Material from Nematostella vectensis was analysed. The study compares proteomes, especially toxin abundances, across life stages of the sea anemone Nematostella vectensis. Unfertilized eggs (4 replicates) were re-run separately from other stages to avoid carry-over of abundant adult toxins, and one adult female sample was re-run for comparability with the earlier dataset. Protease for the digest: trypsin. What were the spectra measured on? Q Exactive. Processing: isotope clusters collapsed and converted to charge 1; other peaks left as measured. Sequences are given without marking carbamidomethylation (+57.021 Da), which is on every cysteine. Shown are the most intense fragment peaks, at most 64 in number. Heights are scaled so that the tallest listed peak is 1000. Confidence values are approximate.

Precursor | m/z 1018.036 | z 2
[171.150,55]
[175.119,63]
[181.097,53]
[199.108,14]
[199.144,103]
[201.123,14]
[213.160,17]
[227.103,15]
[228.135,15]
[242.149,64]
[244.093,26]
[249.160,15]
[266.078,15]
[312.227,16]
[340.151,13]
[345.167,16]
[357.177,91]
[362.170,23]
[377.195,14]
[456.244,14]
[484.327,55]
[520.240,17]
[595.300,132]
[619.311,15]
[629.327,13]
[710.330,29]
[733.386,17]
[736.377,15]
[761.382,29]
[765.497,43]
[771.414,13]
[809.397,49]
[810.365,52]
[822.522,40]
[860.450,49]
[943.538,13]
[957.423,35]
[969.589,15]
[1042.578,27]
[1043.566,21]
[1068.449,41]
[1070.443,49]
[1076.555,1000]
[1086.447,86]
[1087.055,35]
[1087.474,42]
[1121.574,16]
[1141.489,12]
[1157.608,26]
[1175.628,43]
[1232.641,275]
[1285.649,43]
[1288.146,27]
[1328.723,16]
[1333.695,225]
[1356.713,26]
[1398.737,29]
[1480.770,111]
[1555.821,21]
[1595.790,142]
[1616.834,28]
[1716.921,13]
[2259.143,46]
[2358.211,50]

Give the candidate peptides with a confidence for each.
VVLQDFTGVPAVVDFAAMR (confidence 0.99)

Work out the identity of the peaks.
- a2, 171.150
- y1, 175.119
- b2, 199.144
- int(VL), 213.160
- int(LQ), 242.149
- int(QD), 244.093
- b3, 312.227
- int(LQD), 357.177
- int(VDF), 362.170
- y3, 377.195
- int(VLQD), 456.244
- y5, 595.300
- int(PAVVDF), 629.327
- y6, 710.330
- y7, 809.397
- b8, 860.450
- y10, 1076.555
- y11-H2O, 1157.608
- y11, 1175.628
- y12, 1232.641
- y13, 1333.695
- y14, 1480.770
- y15, 1595.790